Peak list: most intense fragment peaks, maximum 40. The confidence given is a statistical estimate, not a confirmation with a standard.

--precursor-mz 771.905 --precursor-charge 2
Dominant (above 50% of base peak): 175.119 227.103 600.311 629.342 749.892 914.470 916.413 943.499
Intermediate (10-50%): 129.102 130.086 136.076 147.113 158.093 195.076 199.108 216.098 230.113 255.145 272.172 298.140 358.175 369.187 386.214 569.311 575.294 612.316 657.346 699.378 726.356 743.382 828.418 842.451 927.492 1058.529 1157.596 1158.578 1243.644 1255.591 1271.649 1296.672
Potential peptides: {"TQRVDTVNPPYPR": 0.99}
Modified residues: none; Chemical formula: C67H107N21O21; Calculated monoisotopic mass: 1541.7950 Da; Bonds covered: 9 of 12; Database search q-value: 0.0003; Order not fixed by the main ion series: T1-Q2, P9-Y11
Matched peaks: [(175.119, "y1"), (272.172, "y2"), (629.342, "y5"), (743.382, "y6"), (842.451, "y7"), (943.499, "y8"), (1058.529, "y9"), (1157.596, "y10"), (657.346, "y11(2+)"), (230.113, "b2"), (386.214, "b3"), (600.311, "b5"), (914.470, "b8"), (1271.649, "b11"), (158.093, "y1-NH3"), (255.145, "y2-NH3"), (612.316, "y5-NH3"), (726.356, "y6-NH3"), (1296.672, "y11-NH3"), (369.187, "b3-NH3"), (1243.644, "a11"), (358.175, "int(PPY)"), (136.076, "immonium Y")]

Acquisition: The peptides result from digestion with trypsin. For these measurements the instrument was Q Exactive and fragmentation was done by HCD.